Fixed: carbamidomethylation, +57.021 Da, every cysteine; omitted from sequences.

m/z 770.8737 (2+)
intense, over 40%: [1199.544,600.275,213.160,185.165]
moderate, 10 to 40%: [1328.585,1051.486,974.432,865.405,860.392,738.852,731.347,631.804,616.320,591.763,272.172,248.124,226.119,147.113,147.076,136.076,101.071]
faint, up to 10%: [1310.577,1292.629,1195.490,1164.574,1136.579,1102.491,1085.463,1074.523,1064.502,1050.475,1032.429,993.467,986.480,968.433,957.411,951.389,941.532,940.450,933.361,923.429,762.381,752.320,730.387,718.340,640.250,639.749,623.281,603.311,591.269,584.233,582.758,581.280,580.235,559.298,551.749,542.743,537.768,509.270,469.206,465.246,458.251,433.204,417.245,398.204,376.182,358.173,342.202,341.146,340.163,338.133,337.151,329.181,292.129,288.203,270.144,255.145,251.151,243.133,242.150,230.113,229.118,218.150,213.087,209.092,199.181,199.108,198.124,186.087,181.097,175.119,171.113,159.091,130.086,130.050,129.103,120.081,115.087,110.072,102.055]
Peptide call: VIEPQNEDGTWPR (99%)
PTMs: none | Source protein: Ubiquitin carboxyl-terminal hydrolase 4 (USP4, Q13107) | Position in protein: 214-226 | Species: Homo sapiens | Precursor neutral mass: 1539.733 Da | Residues whose order the peaks leave open: V1-I2
Matched peaks: 101.07 [imm(Q)]; 102.06 [imm(E)]; 159.09 [imm(W)]; 175.12 [y1]; 185.17 [a2]; 198.12 [internal-PQ-CO]; 213.16 [b2]; 226.12 [internal-PQ]; 243.13 [internal-IE]; 255.15 [y2-NH3]; 272.17 [y2]; 340.16 [internal-PQN]; 342.20 [b3]; 458.25 [y3]; 469.21 [internal-EPQN]; 542.74 [y9-H2O++]; 551.75 [y9++]; 559.30 [y4]; 584.23 [internal-PQNED]; 591.27 [y10-H2O++]; 591.76 [y10-NH3++]; 600.28 [y10++]; 616.32 [y5]; 731.35 [y6]; 860.39 [y7]; 957.41 [y8-NH3]; 974.43 [y8]; 1085.46 [y9-NH3]; 1102.49 [y9]; 1199.54 [y10]; 1310.58 [y11-H2O]; 1328.59 [y11]

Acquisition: The sample material stems from Homo sapiens. Recorded for this sample: material: saliva; clinical group: healthy; fraction: 8. Ion dissociation was performed by HCD.